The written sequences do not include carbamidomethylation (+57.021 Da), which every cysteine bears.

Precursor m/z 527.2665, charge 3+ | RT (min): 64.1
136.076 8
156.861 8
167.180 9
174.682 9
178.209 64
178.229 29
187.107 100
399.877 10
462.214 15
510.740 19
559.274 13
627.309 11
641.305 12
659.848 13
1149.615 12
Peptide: MPEK(+114.04)EPPPPYLPA (confidence 0.90)
Modifications: a diglycine remnant of ubiquitin on K4 | Elemental formula: C73H110N16O21S | Matched intensity: 47% | Backbone bonds with an ion: 4 of 12 | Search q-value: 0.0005 | Source protein: Lysosomal-associated transmembrane protein 4A (LAPTM4A, Q15012) | Location: 221-233 | Organism: Homo sapiens | Residues the ladder does not order: M1-P7, Y10-L11, P12-A13
Peaks accounted for: 136.08 -> imm Y | 187.11 -> y2 | 462.21 -> b7 2+ | 510.74 -> b8 2+ | 559.27 -> b9 2+

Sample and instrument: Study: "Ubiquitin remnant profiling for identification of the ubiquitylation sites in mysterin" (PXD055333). The biological material was derived from Homo sapiens. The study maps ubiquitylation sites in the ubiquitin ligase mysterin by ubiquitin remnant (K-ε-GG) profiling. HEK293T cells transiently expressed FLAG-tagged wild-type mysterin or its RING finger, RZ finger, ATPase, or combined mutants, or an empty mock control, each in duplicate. Peptides were generated by digestion with trypsin. MS/MS on Orbitrap Fusion Lumos, fragmentation by HCD.